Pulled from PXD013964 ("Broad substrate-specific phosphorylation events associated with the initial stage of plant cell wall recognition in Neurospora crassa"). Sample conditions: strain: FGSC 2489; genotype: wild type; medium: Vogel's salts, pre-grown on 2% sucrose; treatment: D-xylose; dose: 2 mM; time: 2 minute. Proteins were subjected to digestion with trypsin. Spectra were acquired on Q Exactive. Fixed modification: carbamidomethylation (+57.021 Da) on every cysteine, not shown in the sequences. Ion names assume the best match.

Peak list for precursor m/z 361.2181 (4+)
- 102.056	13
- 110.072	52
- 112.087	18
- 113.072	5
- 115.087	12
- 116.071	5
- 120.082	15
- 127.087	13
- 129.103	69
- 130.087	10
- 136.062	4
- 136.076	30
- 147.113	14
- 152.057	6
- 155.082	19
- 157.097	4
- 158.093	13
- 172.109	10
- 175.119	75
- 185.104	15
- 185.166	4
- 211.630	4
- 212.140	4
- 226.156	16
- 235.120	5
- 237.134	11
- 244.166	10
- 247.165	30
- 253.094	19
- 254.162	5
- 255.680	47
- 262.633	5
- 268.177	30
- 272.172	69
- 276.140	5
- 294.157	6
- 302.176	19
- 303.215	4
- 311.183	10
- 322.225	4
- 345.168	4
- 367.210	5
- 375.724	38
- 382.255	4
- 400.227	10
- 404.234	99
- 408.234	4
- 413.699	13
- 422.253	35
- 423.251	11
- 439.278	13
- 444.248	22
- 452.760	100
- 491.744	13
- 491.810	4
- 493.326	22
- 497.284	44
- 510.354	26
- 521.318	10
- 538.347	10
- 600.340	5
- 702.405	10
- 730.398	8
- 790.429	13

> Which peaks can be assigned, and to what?
112.087 imm(R-NH3); 127.087 int(PG-CO); 129.103 int(GV-CO); 155.082 int(PG); 157.097 int(GV); 158.093 y1-NH3; 175.119 y1; 211.630 b4-NH3++; 254.162 int(RP); 268.177 b2-NH3; 302.176 y8+++; 311.183 int(RPG); 367.210 y6-NH3++; 375.724 y6++; 382.255 b3; 400.227 y3; 404.234 y7++; 408.234 int(PGPR); 422.253 b4-NH3; 423.251 b12+++; 439.278 b4; 444.248 y8-NH3++; 452.760 y8++; 497.284 y4; 510.354 a5; 521.318 b5-NH3; 538.347 b5; 790.429 y7-NH3

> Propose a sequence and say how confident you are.
#1 KRPGVPGPRPPQR: 0.99

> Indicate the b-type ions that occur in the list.
b3, b4, b5 and b12.

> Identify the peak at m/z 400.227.
m/z 400.227 is assigned as y3, that is, the last 3 residues (PQR), charge 1+.

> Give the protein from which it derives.
Transcription elongation factor spt5 (trf-3, Q7S3C4), residues 391 to 403.

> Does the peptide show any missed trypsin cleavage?
The number of missed sites is 1: after K1.